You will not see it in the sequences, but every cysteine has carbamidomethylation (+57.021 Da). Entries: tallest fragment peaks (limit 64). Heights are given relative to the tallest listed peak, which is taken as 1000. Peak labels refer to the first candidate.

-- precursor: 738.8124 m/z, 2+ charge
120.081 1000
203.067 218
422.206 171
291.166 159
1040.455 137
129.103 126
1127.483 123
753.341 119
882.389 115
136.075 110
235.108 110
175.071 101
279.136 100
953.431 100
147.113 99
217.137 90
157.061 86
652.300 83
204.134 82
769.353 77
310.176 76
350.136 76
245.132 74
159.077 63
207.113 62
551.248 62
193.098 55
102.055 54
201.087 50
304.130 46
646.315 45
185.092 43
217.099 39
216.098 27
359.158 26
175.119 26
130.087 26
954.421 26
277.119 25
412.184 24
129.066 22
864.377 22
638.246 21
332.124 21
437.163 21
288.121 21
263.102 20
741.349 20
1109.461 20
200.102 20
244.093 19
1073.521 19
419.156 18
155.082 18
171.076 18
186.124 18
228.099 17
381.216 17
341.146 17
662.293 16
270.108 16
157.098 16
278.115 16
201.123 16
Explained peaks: {"y1 +K": 147.113, "y2 +G": 204.134, "y3 +S": 291.166, "y4 +M": 422.206, "y5 +E": 551.248, "y6 +T": 652.300, "y7 +T": 753.341, "y8 +E": 882.389, "y9 +A": 953.431, "y10 +S": 1040.455, "y11 +S": 1127.483, "b2 +SD": 203.067, "b3 +F": 350.136, "b4 +S": 437.163, "y1-H2O": 129.103, "y1-NH3": 130.087, "y2-H2O": 186.124, "y8-H2O": 864.377, "y11-H2O": 1109.461, "b3-H2O": 332.124, "b4-H2O": 419.156, "a2": 175.071, "int(SA)": 159.077, "int(AE)": 201.087, "int(FS-CO)": 207.113, "int(FS-H2O)": 217.099, "int(FS)": 235.108, "int(DF)": 263.102, "int(SAE-H2O)": 270.108, "int(SAE)": 288.121, "imm(E)": 102.055, "imm(F)": 120.081}
Candidate: SDFSSAETTEMSGK, probability 99%
Mods: none | Error: +1.1 ppm | Explained intensity: 73% | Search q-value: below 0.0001 | From protein: Dehydrogenase/reductase 1 (DHRS1, A0ABI8A5J3) | Precursor neutral mass: 1475.610 Da | Order not shown by the fragments: S1-D2

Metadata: Species: Felis catus. Conditions of this sample: material: brain tissue; health: healthy. Proteolysis: trypsin. The peptide ions were fragmented by HCD; the mass spectrometer was Q Exactive HF.